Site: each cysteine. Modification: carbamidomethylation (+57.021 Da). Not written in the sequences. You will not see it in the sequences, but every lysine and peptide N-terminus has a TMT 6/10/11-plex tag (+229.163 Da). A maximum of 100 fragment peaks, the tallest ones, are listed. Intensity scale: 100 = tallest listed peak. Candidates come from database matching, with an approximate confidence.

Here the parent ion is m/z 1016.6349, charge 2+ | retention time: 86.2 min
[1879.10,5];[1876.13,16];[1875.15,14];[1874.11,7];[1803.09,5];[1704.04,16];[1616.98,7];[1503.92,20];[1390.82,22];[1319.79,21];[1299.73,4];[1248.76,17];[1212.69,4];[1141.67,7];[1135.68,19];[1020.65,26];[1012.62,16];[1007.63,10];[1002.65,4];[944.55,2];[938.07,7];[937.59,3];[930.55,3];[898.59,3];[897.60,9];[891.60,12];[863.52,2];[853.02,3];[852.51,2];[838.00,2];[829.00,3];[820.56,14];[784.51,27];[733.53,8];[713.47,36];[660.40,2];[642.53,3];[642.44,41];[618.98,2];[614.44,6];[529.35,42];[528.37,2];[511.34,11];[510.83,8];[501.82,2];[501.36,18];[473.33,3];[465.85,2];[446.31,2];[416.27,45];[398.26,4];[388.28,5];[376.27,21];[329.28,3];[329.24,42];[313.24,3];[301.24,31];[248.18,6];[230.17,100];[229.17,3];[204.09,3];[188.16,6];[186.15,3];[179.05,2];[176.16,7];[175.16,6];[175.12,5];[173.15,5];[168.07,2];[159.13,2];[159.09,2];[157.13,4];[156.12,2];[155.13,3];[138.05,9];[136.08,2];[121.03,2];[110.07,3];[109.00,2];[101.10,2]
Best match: VSILAAIDEASKK (high, 99%)
Molecular formula: C83[13C]12H165N18[15N]3O26
Monoisotopic mass: 2031.2548 Da
Backbone bonds with an ion: 12 of 12
Protein: Apolipoprotein A-I (APOA1, P15497)
Location: 249-261
Species: Bos taurus
Stretches of unproven order: none
Peak labels: 230.17 cleaved tag | 301.24 a1+ | 329.24 b1+ | 376.27 y1+ | 388.28 a2+ | 398.26 b2-H2O+ | 416.27 b2+ | 501.36 a3+ | 511.34 b3-H2O+ | 529.35 b3+ | 614.44 a4+ | 642.44 b4+ | 660.40 y8++ | 713.47 b5+ | 733.53 y2+ | 784.51 b6+ | 820.56 y3+ | 829.00 b12++ | 852.51 y12++ | 891.60 y4+ | 897.60 b7+ | 1007.63 p-H2O++ | 1012.62 b8+ | 1020.65 y5+ | 1135.68 y6+ | 1141.67 b9+ | 1212.69 b10+ | 1248.76 y7+ | 1299.73 b11+ | 1319.79 y8+ | 1390.82 y9+ | 1503.92 y10+ | 1616.98 y11+ | 1704.04 y12+

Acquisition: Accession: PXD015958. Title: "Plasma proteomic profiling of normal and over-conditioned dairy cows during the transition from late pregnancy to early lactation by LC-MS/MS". Material from Bos taurus was analysed. Recorded for this sample: strain: Holstein; material: blood plasma. The proteins had been digested by trypsin. Data were collected on Q Exactive Plus.